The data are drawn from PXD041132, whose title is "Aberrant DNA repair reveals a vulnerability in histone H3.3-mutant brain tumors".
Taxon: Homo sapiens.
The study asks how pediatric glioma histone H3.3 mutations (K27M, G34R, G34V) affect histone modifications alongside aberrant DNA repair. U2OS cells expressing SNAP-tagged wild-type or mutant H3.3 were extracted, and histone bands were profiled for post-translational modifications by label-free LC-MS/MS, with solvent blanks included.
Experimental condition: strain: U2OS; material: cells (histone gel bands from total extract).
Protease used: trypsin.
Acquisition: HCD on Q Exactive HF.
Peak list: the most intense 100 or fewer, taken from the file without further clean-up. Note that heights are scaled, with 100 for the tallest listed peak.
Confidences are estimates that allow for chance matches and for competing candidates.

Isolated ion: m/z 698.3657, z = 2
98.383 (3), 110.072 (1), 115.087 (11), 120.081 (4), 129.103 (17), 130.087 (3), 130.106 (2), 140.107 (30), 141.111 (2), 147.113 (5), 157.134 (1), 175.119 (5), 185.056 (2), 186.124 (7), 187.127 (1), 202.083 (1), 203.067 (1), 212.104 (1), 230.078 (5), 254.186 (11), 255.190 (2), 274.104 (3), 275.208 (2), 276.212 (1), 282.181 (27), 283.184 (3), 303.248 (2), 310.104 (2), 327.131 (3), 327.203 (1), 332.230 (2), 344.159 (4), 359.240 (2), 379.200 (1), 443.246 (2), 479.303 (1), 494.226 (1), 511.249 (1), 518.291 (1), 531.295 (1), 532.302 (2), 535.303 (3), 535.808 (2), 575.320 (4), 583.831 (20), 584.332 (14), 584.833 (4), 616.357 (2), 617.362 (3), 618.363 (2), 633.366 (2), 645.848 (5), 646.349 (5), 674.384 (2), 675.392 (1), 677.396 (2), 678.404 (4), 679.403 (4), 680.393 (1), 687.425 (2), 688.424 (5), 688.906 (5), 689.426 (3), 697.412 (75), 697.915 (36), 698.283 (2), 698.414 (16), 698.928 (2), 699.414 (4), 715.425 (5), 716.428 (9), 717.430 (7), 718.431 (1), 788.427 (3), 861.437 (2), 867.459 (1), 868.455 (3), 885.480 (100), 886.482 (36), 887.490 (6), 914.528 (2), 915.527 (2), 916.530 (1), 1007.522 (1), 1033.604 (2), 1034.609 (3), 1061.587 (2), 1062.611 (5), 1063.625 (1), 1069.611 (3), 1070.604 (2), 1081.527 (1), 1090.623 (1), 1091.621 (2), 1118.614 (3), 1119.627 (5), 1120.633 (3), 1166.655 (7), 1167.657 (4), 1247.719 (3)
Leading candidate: DNPK[Propionyl]PNVSEALR [0.90]
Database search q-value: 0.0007; Protein match: Alpha-ketoglutarate dehydrogenase component 4 (KGD4, P82909); Protein positions: 30-41; Taxon: Homo sapiens; Measured neutral mass: 1394.717 Da; Residues whose order the peaks leave open: D1-N2, S8-E9, A10-L11
Fragment matches:
y8: 885.480
y8 13C: 886.482
int(PK[Propionyl]): 282.181
y10^2+: 583.831
y10^2+ 13C: 584.332
int(PK[Propionyl]-CO): 254.186
y10: 1166.655
y8 13C2: 887.490
b2: 230.078
y1: 175.119
y10 13C: 1167.657
y5: 575.320
y10^2+ 13C2: 584.833
y9: 1069.611
y9^2+: 535.303
int(PK[Propionyl]) 13C: 283.184
y7: 788.427
b3: 327.131
y8-NH3: 868.455
y3: 359.240
y8^2+: 443.246
y6: 674.384
y9^2+ 13C: 535.808
b3-NH3: 310.104
int(PK[Propionyl]-CO) 13C: 255.190
y6 13C: 675.392
b4-NH3: 494.226
y8-H2O: 867.459
b4: 511.249
a2: 202.083
int(NP): 212.104